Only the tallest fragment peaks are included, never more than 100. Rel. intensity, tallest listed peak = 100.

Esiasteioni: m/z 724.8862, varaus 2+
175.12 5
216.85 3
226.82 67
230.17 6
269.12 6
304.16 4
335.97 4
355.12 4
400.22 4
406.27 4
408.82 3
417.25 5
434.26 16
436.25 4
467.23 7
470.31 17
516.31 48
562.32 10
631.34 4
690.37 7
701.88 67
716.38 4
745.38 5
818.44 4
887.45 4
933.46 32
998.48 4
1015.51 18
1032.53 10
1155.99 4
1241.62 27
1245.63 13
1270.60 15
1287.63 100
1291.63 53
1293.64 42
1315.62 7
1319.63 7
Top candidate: [TMTpro]-EQQQDVIT[Formyl]R
Est. probability: 90%
Also possible: none found
Formula: C54[13C]7H102N16[15N]2O22; Precursor error: -0.9 ppm; Intensity explained: 28%; Cleavages seen: 8 of 8; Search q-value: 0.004; Neutral mass: 1447.758 Da
Identified fragments: {"y1": 175.12, "y2": 304.16, "y3-NH3": 400.22, "a1": 406.27, "y3": 417.25, "b1": 434.26, "y4": 516.31, "b2": 562.32, "y5": 631.34, "b3": 690.37, "parent-NH3++": 716.38, "b4": 818.44, "y7": 887.45, "b5": 933.46, "y8-NH3": 998.48, "y8": 1015.51, "b6": 1032.53}

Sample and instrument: Protein cleavage by trypsin. Measured on Orbitrap Fusion Lumos.